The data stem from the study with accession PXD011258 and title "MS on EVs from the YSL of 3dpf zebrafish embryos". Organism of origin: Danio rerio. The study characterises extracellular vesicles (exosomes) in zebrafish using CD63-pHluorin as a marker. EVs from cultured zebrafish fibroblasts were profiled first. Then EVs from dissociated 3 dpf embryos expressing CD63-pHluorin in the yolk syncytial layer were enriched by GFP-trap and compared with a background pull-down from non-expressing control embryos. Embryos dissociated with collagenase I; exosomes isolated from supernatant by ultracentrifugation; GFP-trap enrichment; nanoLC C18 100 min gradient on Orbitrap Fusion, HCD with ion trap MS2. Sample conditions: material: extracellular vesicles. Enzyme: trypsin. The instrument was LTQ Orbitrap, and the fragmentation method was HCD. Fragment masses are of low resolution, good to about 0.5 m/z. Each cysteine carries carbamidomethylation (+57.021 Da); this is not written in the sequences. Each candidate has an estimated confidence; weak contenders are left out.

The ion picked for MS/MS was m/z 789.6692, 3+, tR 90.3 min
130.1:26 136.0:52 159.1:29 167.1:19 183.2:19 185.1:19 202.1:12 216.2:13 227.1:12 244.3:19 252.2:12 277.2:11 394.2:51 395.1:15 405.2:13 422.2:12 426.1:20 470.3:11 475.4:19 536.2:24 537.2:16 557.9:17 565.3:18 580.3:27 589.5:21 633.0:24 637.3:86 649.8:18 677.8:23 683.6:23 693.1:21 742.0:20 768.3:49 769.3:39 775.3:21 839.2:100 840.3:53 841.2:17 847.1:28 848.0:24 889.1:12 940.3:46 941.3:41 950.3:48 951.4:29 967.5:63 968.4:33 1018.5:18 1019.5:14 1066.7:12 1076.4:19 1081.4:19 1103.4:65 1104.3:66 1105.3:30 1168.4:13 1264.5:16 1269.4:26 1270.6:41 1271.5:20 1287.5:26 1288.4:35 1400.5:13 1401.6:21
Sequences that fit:
1. KFEMCEDYPSIQAMGWCSK (confident, 99%)
Modifications: only the fixed ones | Chemical formula: C102H151N25O32S4 | Monoisotopic mass: 2365.9840 Da | Mass error: +0.8 ppm | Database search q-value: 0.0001 | Protein: Beta-crystallin A2 (cryba2b, Q45FX9) | Position in protein: 120-138 | Organism: Danio rerio | Residues whose order the peaks leave open: K1-E3, C5-D7, P9-S10, C17-K19
Annotated peaks: 130.1 is y(1)-NH3, 136.0 is imm. Y, 159.1 is imm. W, 216.2 is y(2)-H2O, 394.2 is y(3), 395.1 is y(3) 13C, 405.2 is b(3), 536.2 is b(4), 580.3 is y(4), 633.0 is y(11)++, 637.3 is y(5), 768.3 is y(6), 839.2 is y(7), 840.3 is y(7) 13C, 940.3 is b(7), 950.3 is y(8)-NH3, 951.4 is y(8)-NH3 13C, 967.5 is y(8), 968.4 is y(8) 13C, 1103.4 is b(8), 1264.5 is y(11), 1269.4 is b(10)-H2O, 1287.5 is b(10), 1400.5 is b(11)